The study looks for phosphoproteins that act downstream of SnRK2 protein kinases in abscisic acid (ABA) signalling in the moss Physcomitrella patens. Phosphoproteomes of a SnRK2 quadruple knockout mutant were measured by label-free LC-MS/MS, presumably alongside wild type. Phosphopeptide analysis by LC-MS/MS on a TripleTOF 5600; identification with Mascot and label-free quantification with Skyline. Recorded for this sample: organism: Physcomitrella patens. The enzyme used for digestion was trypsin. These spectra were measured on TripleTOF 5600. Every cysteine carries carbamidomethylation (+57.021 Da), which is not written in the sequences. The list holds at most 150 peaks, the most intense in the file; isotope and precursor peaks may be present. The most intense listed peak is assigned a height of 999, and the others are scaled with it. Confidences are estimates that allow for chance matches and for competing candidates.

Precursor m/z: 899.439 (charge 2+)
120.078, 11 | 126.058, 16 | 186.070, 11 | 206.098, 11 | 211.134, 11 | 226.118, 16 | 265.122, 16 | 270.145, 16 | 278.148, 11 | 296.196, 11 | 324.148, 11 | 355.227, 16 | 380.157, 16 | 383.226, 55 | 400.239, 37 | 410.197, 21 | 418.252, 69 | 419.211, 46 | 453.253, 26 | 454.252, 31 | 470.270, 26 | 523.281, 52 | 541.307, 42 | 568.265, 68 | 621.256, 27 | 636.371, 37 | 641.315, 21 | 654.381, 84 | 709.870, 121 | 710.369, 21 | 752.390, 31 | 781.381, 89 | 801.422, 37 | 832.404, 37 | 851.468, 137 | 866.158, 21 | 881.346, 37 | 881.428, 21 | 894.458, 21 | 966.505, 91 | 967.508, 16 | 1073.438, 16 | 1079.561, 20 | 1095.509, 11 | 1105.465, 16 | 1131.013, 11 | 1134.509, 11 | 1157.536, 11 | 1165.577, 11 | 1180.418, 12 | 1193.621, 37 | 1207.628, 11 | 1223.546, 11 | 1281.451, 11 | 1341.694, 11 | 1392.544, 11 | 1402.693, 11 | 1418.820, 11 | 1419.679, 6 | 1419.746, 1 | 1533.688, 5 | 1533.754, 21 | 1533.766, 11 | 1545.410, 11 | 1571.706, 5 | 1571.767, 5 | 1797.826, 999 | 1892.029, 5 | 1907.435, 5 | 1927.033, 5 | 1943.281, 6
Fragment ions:
b2 265.12
y5 641.32
y12 2+ 709.87
y12 2+ M+1 710.37
y7 851.47
y8 966.51
y8 M+1 967.51
y9 1079.56
b10 1157.54
y10 1193.62
y13 1533.75
Proposed peptide: TYDPQNIDPLTTYTR
Certainty: 0.99
Modifications: none
Elemental formula: C79H120N20O28
Share of listed intensity explained: 18%
Precursor neutral mass: 1796.863 Da
Order taken from the database: T1-Y2, P4-Q5, P9-L10, T11-R15